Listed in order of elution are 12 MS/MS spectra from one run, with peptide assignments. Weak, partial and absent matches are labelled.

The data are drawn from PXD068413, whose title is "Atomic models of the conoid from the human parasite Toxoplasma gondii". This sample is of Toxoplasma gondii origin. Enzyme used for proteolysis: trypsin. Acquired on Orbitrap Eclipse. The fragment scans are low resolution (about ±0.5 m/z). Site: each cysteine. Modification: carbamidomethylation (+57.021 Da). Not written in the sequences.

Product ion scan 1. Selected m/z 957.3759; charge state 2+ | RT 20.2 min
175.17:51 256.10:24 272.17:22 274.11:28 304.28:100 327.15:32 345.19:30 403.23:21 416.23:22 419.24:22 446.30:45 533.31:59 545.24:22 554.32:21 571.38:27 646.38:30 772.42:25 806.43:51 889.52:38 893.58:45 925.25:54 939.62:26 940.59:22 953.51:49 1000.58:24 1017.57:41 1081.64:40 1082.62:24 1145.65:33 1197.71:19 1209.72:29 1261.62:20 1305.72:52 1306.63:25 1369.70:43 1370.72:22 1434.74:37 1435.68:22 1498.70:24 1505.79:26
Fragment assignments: 175.17: y1 +R | 304.28: y2 +E | 419.24: y3 +D | 533.31: y4 +N | 646.38: y5 +L | 806.43: y6 +C | 953.51: y7 +M(ox) | 1081.64: y8 +Q | 1209.72: y9 +Q | 1369.70: y10 +C | 1498.70: y11 +E | 274.11: b3 +AN(deam)S | 345.19: b4 +A | 416.23: b5 +A | 545.24: b6 +E | 256.10: b3-H2O | 327.15: b4-H2O | 1082.62: y8+i | 1370.72: y10+i
Sequence: AN(deam)SAAECQQM(ox)CLNDER [0.98]
Mods: deamidation on N2 and oxidation on M10

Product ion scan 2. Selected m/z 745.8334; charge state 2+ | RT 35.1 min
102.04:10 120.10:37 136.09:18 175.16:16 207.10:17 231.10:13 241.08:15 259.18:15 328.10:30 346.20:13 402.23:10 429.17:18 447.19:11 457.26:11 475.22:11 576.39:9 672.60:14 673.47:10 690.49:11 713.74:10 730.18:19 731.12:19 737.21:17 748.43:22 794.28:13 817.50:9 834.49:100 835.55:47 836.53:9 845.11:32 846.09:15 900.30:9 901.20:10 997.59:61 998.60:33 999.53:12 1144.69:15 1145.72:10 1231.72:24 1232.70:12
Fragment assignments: 175.16: y1 +R | 576.39: y5 | 690.49: y6 +N | 834.49: y8 +SG | 997.59: y9 +Y | 1144.69: y10 +F | 1231.72: y11 +S | 259.18: b2 +EE | 346.20: b3 +S | 817.50: y8-NH3 | 241.08: b2-H2O | 328.10: b3-H2O | 475.22: b4-H2O | 102.04: a1 | 231.10: a2 | 120.10: F immonium | 136.09: Y immonium | 835.55: y8+i | 998.60: y9+i | 1145.72: y10+i | 1232.70: y11+i
Sequence: EESFYSGNSNSLR with an M+1 precursor [0.99]
Mods: none

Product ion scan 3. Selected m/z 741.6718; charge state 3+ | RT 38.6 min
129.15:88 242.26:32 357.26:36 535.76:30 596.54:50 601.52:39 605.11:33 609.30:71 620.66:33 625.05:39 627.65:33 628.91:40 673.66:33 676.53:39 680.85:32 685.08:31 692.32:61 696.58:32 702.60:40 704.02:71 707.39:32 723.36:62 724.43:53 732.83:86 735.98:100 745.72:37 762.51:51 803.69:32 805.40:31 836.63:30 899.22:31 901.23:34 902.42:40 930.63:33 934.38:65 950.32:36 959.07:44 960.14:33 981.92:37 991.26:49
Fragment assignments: 762.51: y7 | 628.91: y11^2 | 702.60: y12^2 +F | 803.69: y14^2 +DS | 991.26: y17^2 +DLM(ox) | 704.02: y18^3 +K | 242.26: b2 +LK | 357.26: b3 +D | 930.63: b16^2
Sequence: LKDLM(ox)DSFNENHQAEAMGR with an M+1 precursor [0.99]
Mods: oxidation on M5

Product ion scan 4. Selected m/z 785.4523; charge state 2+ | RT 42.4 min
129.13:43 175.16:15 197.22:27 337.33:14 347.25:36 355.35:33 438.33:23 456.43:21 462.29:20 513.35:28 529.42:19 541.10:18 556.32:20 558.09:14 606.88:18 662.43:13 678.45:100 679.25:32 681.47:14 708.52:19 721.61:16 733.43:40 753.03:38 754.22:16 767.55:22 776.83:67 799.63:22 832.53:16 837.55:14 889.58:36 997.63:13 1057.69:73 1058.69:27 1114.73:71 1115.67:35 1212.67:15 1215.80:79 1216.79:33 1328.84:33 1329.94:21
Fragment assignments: 175.16: y1 +R | 347.25: y3 +AT | 462.29: y4 +N(deam) | 662.43: y6 +TV | 733.43: y7 +A | 832.53: y8 +V | 889.58: y9 +G | 1057.69: y11 +PA | 529.42: y11^2 | 1114.73: y12 +G | 558.09: y12^2 | 1215.80: y13 +T | 1328.84: y14 +L | 355.35: b3 +KLL | 456.43: b4 +T | 513.35: b5 +G | 681.47: b7 +PA | 837.55: b9 +GV | 337.33: b3-H2O | 438.33: b4-H2O | 721.61: y15^2 or b8-NH3 | 776.83: precursor-H2O^2 | 1058.69: y11+i | 1115.67: y12+i | 1216.79: y13+i | 1329.94: y14+i
Sequence: KLLTGPAGVATVN(deam)ATR [0.98]
Mods: deamidation on N13

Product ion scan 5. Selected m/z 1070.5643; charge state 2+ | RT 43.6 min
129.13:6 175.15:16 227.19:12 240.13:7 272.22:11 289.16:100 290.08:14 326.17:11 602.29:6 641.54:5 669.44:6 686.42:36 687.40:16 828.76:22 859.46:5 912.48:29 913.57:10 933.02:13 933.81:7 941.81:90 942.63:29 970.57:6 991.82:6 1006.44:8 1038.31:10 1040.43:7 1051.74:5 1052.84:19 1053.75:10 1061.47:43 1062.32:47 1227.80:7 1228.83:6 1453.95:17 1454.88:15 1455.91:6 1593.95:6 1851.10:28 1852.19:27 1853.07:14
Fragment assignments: 175.15: y1 +R | 289.16: y2 +N | 686.42: y6 | 912.48: y8 +PE | 828.76: y14^2 | 941.81: y16^2 +PE | 1006.44: y17^2 +E | 859.46: b7 | 1227.80: b10 +LVR | 1453.95: b12 +PE | 1851.10: b16 | 272.22: y2-NH3 | 669.44: y6-NH3 | 240.13: b2-H2O | 1061.47: precursor-H2O^2 | 687.40: y6+i | 913.57: y8+i | 1228.83: b10+i | 1454.88: b12+i | 1852.19: b16+i
Sequence: KEPEVFELVRPEPGKDNR with an M+1 precursor [0.90]
Mods: none

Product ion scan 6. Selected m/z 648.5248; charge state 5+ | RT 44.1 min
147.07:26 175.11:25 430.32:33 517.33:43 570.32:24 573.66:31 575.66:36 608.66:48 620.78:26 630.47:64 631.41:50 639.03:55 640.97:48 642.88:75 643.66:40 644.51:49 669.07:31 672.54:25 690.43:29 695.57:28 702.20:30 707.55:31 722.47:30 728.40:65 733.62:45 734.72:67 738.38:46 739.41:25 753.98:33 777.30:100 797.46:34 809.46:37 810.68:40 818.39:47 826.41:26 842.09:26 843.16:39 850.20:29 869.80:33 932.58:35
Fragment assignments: 430.32: y4 | 517.33: y5 +S | 630.47: y6 +L | 932.58: y9 +SSQ | 810.68: y24^3 | 738.38: b9 | 809.46: b10 +A | 620.78: b15^2 | 850.20: b20^2 | 147.07: a2 | 175.11: b2 or y1 | 690.43: y20-H2O^3 or y20-NH3^3 | 739.41: b9+i
Sequence: SSGAHAGLGATGANSGHGAHFLPHLSSQLSPTGR with an M+1 precursor [0.90]
Mods: none

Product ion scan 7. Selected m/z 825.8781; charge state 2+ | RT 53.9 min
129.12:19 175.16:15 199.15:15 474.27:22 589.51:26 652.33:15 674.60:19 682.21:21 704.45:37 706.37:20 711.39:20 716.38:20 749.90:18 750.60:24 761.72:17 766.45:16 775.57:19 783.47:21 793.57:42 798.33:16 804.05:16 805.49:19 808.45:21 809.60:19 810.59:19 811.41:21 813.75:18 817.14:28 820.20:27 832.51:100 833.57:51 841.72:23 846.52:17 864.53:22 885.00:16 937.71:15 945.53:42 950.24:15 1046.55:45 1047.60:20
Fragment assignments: 175.16: y1 +R | 474.27: y4 +ISV | 589.51: y5 +D | 704.45: y6 +N(deam) | 775.57: y7 +A | 832.51: y8 +G | 945.53: y9 +L | 1046.55: y10 +T | 674.60: y13^2 +DDA | 706.37: b7 | 199.15: b2-H2O | 817.14: precursor-H2O^2 | 833.57: y8+i | 1047.60: y10+i
Sequence: DTSDDATLGAN(deam)DISVR [0.98]
Mods: deamidation on N11

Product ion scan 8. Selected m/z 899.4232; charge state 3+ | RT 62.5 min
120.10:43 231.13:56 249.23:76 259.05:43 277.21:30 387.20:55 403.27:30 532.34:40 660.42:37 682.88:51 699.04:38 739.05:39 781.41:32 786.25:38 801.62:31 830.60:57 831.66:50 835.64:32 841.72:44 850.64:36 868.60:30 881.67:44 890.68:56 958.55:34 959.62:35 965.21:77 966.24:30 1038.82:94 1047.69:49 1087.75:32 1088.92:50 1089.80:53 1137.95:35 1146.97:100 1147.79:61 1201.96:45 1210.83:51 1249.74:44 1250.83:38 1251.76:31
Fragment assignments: 403.27: y3 +QQK | 532.34: y4 +E | 660.42: y5 +Q | 830.60: y7 +GL | 958.55: y8 +Q | 1087.75: y9 +Q(deam) | 850.64: y14^2 | 965.21: y16^2 +TQ | 1038.82: y17^2 +F | 1146.97: y19^2 +DT | 1210.83: y20^2 +Q | 277.21: b2 +EF | 249.23: a2 | 120.10: F immonium
Sequence: EFQDTFTQQHALYQ(deam)QGLQEQQK [0.45] / EFQDTFTQQHALYQQ(deam)GLQEQQK [0.30] / EFQDTFTQQHALYQQGLQ(deam)EQQK [0.10] / EFQDTFTQQ(deam)HALYQQGLQEQQK [0.05]
These differ only in where the modification sits.

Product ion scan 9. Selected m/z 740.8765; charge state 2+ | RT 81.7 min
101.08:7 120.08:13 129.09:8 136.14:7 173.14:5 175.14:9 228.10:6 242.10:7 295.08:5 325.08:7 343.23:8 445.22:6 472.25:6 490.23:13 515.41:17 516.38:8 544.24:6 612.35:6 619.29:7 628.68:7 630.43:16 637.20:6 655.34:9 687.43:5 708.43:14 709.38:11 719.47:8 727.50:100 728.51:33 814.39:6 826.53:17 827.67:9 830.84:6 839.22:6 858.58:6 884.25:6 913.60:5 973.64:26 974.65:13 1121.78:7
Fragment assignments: 175.14: y1 +R | 515.41: y5 | 630.43: y6 +N(deam) | 727.50: y7 +P | 826.53: y8 +V | 973.64: y9 +F | 173.14: b2 +DG | 655.34: b6 | 612.35: y6-H2O | 242.10: b3-H2O | 343.23: b4-H2O | 490.23: b5-H2O | 637.20: b6-H2O | 120.08: F immonium | 516.38: y5+i | 728.51: y7+i | 827.67: y8+i | 974.65: y9+i
Sequence: DGSTFFVPN(deam)GVLAR [0.95]
Mods: deamidation on N9

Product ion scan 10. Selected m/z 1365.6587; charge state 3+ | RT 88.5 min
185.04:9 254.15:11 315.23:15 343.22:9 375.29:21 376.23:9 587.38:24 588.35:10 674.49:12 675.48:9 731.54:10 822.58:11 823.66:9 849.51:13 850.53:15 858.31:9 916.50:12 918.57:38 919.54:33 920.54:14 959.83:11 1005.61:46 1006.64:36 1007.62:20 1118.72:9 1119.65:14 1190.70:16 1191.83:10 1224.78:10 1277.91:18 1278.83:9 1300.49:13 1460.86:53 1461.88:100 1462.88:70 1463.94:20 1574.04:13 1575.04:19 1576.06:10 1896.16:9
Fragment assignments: 375.29: y3 +ISR | 587.38: y5 +PD | 674.49: y6 +S | 918.57: y8 +PF | 1005.61: y9 +S | 1118.72: y10 +I | 1460.86: y14 | 1574.04: y15 +L | 315.23: b3 +SAR | 849.51: b9 | 1224.78: b12 +SCQ | 822.58: b16^2 | 588.35: y5+i | 1006.64: y9+i
Sequence: SARPSPGPVSCQTSCASVSPSVSSFLPSSAISPFSPDISR with an M+1 precursor [0.85]
Mods: only the fixed ones

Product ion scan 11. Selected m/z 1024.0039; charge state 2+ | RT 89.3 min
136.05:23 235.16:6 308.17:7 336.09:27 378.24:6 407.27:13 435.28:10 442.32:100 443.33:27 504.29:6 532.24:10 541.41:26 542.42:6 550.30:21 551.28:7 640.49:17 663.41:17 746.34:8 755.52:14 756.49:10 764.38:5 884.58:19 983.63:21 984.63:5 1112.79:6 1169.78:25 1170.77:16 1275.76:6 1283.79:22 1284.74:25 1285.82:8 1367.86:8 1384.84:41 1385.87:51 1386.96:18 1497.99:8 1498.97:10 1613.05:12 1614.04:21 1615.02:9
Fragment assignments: 442.32: y4 | 541.41: y5 +V | 640.49: y6 +V | 755.52: y7 +D | 884.58: y8 +E | 983.63: y9 +V | 1112.79: y10 +E | 1169.78: y11 +G | 1283.79: y12 +N | 1384.84: y13 +T | 1497.99: y14 +I | 1613.05: y15 +D | 336.09: b3 +N(deam)GY | 435.28: b4 +V | 550.30: b5 +D | 663.41: b6 +I | 764.38: b7 +T | 1367.86: y13-NH3 | 532.24: b5-H2O | 746.34: b7-H2O | 1275.76: b12-NH3 | 308.17: a3 | 407.27: a4 | 136.05: Y immonium | 443.33: y4+i | 542.42: y5+i | 551.28: b5+i | 984.63: y9+i | 1170.77: y11+i
Sequence: N(deam)GYVDITNGEVEDVVPLGR [0.95]
Mods: deamidation on N1

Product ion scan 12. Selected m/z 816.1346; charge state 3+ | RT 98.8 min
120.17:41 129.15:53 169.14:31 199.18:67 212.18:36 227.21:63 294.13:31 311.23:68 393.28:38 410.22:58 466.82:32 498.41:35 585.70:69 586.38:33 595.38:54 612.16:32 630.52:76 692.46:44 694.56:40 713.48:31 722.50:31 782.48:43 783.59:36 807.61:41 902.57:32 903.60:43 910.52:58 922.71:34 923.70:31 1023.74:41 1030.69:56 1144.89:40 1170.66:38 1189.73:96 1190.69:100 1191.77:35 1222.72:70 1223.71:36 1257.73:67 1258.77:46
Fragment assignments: 630.52: y6 | 922.71: y8 +YE | 1189.73: y11 +PGL | 595.38: y11^2 | 227.21: b2 +LL | 902.57: b8 | 1030.69: b9 +K | 129.15: y1-H2O | 199.18: a2 | 120.17: F immonium
Sequence: LLVAM(ox)NPFKLIPGLYEPATLTK with an M+1 precursor [0.85]
Mods: oxidation on M5